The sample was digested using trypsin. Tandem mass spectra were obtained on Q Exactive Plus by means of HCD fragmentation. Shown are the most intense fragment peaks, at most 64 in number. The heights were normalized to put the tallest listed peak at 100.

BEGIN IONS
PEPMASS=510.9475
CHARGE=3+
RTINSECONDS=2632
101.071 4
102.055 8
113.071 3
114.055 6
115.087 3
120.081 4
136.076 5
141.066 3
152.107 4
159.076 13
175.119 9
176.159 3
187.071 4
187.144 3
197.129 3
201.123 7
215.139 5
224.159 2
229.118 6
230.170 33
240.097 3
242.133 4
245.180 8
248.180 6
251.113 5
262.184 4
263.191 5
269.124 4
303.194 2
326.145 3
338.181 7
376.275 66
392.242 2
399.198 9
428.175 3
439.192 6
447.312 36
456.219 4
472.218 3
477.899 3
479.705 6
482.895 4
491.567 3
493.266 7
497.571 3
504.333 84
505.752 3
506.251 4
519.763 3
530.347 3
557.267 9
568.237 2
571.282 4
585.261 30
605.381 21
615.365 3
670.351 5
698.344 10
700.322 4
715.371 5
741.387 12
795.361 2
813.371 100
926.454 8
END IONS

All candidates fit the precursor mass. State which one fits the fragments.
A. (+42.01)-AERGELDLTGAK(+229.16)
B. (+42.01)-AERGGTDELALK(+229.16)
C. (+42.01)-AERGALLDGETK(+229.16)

(+42.01)-AERGELDLTGAK(+229.16) (A). The b and y ion matches total 13 for A, 5 for B and 4 for C.

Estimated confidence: confident, 99%
Interpreted peaks: 102.055 = imm E, 114.055 = b1, 141.066 = int. TG-H2O, 159.076 = int. TG, 187.071 = int. GE, 187.144 = int. LT-CO, 197.129 = int. LT-H2O, 201.123 = int. LD-CO, 215.139 = int. LT, 224.159 = y2 2+, 229.118 = int. LD, 230.170 = whole tag, 303.194 = y4 2+, 376.275 = y1, 399.198 = b3, 439.192 = b4-NH3, 447.312 = y2, 456.219 = b4, 504.333 = y3, 557.267 = a5, 568.237 = b5-NH3, 585.261 = b5, 605.381 = y4, 670.351 = a6, 698.344 = b6, 795.361 = b7-H2O, 813.371 = b7, 926.454 = b8